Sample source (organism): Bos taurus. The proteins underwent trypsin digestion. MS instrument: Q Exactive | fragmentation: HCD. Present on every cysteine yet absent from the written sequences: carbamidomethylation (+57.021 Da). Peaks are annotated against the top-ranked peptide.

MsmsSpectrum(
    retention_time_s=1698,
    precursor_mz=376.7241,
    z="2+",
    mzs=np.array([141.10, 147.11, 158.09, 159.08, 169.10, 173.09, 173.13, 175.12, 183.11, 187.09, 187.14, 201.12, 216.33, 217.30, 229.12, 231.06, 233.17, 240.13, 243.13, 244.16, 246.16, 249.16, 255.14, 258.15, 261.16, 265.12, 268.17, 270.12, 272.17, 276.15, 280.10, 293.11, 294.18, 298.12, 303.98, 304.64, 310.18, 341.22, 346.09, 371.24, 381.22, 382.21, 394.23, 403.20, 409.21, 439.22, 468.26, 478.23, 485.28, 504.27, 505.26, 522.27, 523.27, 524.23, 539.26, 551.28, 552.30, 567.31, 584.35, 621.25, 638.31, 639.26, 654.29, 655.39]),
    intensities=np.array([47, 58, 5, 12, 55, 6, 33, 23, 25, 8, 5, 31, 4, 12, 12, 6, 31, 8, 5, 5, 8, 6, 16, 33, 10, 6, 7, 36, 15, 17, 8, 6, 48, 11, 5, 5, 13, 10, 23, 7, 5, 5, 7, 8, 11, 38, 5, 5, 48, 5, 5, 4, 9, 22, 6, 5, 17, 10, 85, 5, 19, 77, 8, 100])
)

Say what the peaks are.
141.10 (a2) | 158.09 (y1-NH3) | 169.10 (b2) | 175.12 (y1) | 255.14 (y2-NH3) | 268.17 (b3) | 272.17 (y2) | 371.24 (y3) | 382.21 (b4) | 468.26 (y4-NH3) | 485.28 (y4) | 584.35 (y5) | 655.39 (y6)

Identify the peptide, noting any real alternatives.
PAVNVPR, probability 0.99

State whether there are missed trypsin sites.
No site was missed.

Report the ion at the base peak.
m/z: 655.39 | Ion: y6 | Description: the last 6 residues (AVNVPR), charge 1+

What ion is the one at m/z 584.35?
Peak m/z 584.35 -> y5: the last 5 residues (VNVPR), charge 1+.